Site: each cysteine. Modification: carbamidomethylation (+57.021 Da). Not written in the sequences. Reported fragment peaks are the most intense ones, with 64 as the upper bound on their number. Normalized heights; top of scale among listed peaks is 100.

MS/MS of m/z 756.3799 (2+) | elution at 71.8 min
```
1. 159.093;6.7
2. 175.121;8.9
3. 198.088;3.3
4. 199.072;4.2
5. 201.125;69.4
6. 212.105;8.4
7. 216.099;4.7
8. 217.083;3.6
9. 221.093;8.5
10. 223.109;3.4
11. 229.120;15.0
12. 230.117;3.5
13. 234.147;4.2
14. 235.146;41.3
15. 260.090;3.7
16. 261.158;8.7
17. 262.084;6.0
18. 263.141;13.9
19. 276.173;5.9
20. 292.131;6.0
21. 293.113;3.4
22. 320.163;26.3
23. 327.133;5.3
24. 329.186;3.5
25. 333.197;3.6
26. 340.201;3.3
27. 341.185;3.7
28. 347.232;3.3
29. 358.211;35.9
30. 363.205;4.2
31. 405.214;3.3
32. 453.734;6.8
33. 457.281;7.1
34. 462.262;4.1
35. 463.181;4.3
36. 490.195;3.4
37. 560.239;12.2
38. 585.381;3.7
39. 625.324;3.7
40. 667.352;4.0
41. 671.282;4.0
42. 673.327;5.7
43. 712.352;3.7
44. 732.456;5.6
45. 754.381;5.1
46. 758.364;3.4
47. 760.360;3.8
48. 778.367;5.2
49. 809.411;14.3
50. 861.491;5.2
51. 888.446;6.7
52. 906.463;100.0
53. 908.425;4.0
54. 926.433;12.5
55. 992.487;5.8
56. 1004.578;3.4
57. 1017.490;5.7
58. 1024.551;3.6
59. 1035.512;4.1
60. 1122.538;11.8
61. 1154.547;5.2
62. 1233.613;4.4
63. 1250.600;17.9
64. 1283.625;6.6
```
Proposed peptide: DIGDSYEFKVPNK
Assignment confidence: firm
Monoisotopic mass: 1510.7304 Da
Error: +9.8 ppm
Intensity explained: 28%
Explained peaks: 201.125 a2, 229.120 b2, 260.090 internal GDS, 261.158 y2, 340.201 y3-H2O, 341.185 y3-NH3, 358.211 y3, 405.214 internal EFK, 457.281 y4, 585.381 y5, 861.491 y7, 1024.551 y8, 1154.547 b10, 1283.625 y11
Looks chimeric with: VYGASEPPSYDLSK (2+), giving 234.147 y2, 263.141 b2, 320.163 b3, 347.232 y3, 462.262 y4, 625.324 y5, 809.411 y7, 906.463 y8, 1035.512 y9, 1122.538 y10, 1250.600 y12

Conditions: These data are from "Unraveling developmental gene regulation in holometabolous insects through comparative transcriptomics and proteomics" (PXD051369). Biological source: Bombyx mori. Experimental condition: material: whole animal; time: egg, freshly laid (white); stage: egg. Proteins were digested with trypsin. Instrument: Orbitrap Exploris 480 (fragmentation by HCD).